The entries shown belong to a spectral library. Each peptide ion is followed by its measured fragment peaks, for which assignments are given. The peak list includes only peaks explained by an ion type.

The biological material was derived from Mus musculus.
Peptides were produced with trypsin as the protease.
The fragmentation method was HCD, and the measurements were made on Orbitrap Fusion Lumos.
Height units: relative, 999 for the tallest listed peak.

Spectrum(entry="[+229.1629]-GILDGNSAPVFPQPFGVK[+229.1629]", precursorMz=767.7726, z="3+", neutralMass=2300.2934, mz_values=np.array([120.08, 169.13, 197.13, 198.12, 217.13, 226.12, 230.17, 245.13, 287.19, 302.15, 344.20, 372.28, 376.28, 388.75, 400.28, 401.22, 475.34, 513.36, 532.37, 628.39, 679.43, 685.41, 771.46, 776.49, 799.45, 858.49, 868.47, 886.48, 929.52, 939.51, 957.52, 1001.60, 1054.57, 1125.65, 1148.67, 1153.64, 1272.71, 1273.72, 1300.71, 1301.71]), intensity_values=np.array([190, 161, 155, 56, 102, 217, 290, 55, 52, 53, 36, 65, 444, 47, 153, 27, 90, 146, 383, 338, 189, 89, 63, 999, 207, 106, 181, 341, 157, 152, 589, 256, 61, 84, 36, 139, 27, 35, 45, 52]), assignment=["imm F", "int. PV-CO", "int. PV", "int. PQ-CO", "int. FP-CO", "int. PQ", "intact tag", "int. FP", "b1", "int. PFG", "int. PVF", "a2", "y1", "y5++", "b2", "int. PFGV", "y2", "b3", "y3", "b4", "y4", "b5", "a6", "y5", "b6", "a7", "b7-H2O", "b7", "a8", "b8-H2O", "b8", "y7", "b9", "a10", "y8", "b10", "a11", "a11 isotope", "b11", "b11 isotope"])
Posterior probability: 0.99

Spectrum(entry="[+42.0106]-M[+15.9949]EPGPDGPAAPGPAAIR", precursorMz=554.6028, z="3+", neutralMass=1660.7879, mz_values=np.array([141.10, 155.08, 169.10, 175.12, 190.05, 213.09, 226.12, 240.13, 252.13, 255.10, 264.17, 270.11, 297.16, 323.17, 327.13, 341.21, 359.24, 367.16, 394.21, 424.18, 430.28, 507.29, 527.33, 567.33, 584.35, 664.38, 678.27, 681.40, 752.44, 823.48, 920.53, 977.55, 1092.58]), intensity_values=np.array([38, 134, 59, 175, 401, 51, 52, 54, 37, 119, 122, 134, 39, 62, 81, 84, 46, 148, 108, 141, 115, 42, 223, 35, 421, 74, 41, 999, 122, 68, 155, 168, 51]), assignment=["int. PA-CO", "int. PG", "int. PA", "y1", "b1", "int. PD", "int. GPA", "int. PAA", "int. PGP", "b2-CH4SO", "y5++", "int. GPD", "int. GPAA", "int. APGP", "int. GPDG", "y7++", "y3", "int. PGPD", "int. PAAPG", "int. PGPDG", "y4", "int. PGPAAI", "y5", "y6-NH3", "y6", "y7-NH3", "b7-CH4SO", "y7", "y8", "y9", "y10", "y11", "y12"])
Posterior probability: 0.99

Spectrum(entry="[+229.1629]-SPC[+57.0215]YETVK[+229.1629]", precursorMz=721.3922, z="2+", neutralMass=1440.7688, mz_values=np.array([230.10, 230.17, 258.09, 289.21, 317.20, 376.28, 421.15, 475.34, 546.29, 550.20, 563.29, 574.29, 576.39, 651.25, 687.43, 705.44, 709.35, 712.39, 737.35, 838.40, 866.39, 868.50, 939.44, 949.43, 967.44, 1028.53, 1038.51, 1066.51, 1107.57, 1125.58]), intensity_values=np.array([98, 999, 178, 364, 612, 588, 82, 216, 81, 112, 63, 124, 343, 64, 52, 242, 158, 110, 121, 110, 308, 254, 71, 59, 274, 178, 71, 184, 47, 894]), assignment=["int. PC[+57.0215]-CO", "intact tag", "int. PC[+57.0215]", "a1", "b1", "y1", "int. PC[+57.0215]Y", "y2", "a3", "int. PC[+57.0215]YE", "y7++", "b3", "y3", "int. PC[+57.0215]YET", "y4-H2O", "y4", "a4", "prec-H2O++", "b4", "a5", "b5", "y5", "a6", "b6-H2O", "b6", "y6", "a7", "b7", "y7-H2O", "y7"])
Posterior probability: 0.99

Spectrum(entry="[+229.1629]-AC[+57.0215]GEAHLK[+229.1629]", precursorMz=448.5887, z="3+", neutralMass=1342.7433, mz_values=np.array([133.04, 181.11, 187.07, 209.10, 218.06, 223.16, 230.17, 251.15, 273.21, 301.21, 313.71, 322.19, 347.10, 349.23, 359.25, 376.28, 428.20, 433.24, 461.24, 471.35, 489.36, 490.26, 518.26, 522.28, 619.31, 626.42, 647.30, 690.34, 697.46, 700.33, 718.34, 827.40, 855.40, 883.52]), intensity_values=np.array([15, 46, 20, 67, 16, 63, 285, 45, 34, 103, 112, 10, 25, 17, 18, 632, 33, 48, 135, 12, 845, 40, 257, 15, 414, 121, 999, 227, 39, 23, 604, 32, 33, 17]), assignment=["imm C(cam)", "int. AH-CO", "int. GE", "int. AH", "int. C[+57.0215]G", "int. HL-CO", "intact tag", "int. HL", "a1", "b1", "y3++", "int. AHL", "int. C[+57.0215]GE", "y4++", "y1-NH3", "y1", "b6++", "a2", "b2", "y2-H2O", "y2", "a3", "b3", "y7++", "a4", "y3", "b4", "a5", "y4", "b5-H2O", "b5", "a6", "b6", "y6"])
Posterior probability: 0.99

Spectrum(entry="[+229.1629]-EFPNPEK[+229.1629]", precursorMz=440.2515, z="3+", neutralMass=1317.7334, mz_values=np.array([120.08, 199.11, 212.10, 227.10, 230.17, 292.68, 301.69, 331.22, 359.21, 359.25, 376.28, 478.29, 487.31, 488.27, 505.32, 506.28, 584.36, 602.37, 603.33, 689.38, 717.38]), intensity_values=np.array([158, 77, 87, 24, 466, 23, 95, 235, 999, 21, 519, 353, 237, 27, 467, 994, 22, 349, 33, 60, 112]), assignment=["imm F", "int. PE-CO", "int. PN", "int. PE", "intact tag", "y3-H2O++", "y3++", "a1", "b1", "y1-NH3", "y1", "a2", "y2-H2O", "b2-H2O", "y2", "b2", "y3-H2O", "y3", "b3", "a4", "b4"])
Posterior probability: 0.98

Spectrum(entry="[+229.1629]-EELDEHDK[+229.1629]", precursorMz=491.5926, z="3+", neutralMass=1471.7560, mz_values=np.array([230.17, 239.11, 249.10, 253.09, 267.11, 314.68, 331.22, 359.21, 364.13, 370.20, 376.28, 379.21, 382.14, 436.72, 460.26, 473.29, 485.59, 488.26, 493.26, 548.78, 549.25, 557.78, 573.35, 601.34, 628.36, 698.36, 716.37, 739.39, 757.40, 817.41, 827.40, 845.41, 872.43]), intensity_values=np.array([228, 14, 83, 42, 52, 267, 34, 101, 27, 119, 455, 29, 23, 15, 62, 18, 23, 328, 10, 12, 38, 10, 47, 139, 116, 18, 999, 21, 32, 161, 18, 338, 35]), assignment=["intact tag", "int. EH-CO", "int. EH-H2O", "int. HD", "int. EH", "y3++", "a1", "b1", "int. DEH-H2O", "y4-H2O++", "y1", "y4++", "int. DEH", "y5++", "a2", "y2-H2O", "prec-H2O+++", "b2", "y6++", "y7-H2O++", "b7++", "y7++", "a3", "b3", "y3", "b4-H2O", "b4", "y4-H2O", "y4", "a5", "b5-H2O", "b5", "y5"])
Posterior probability: 0.99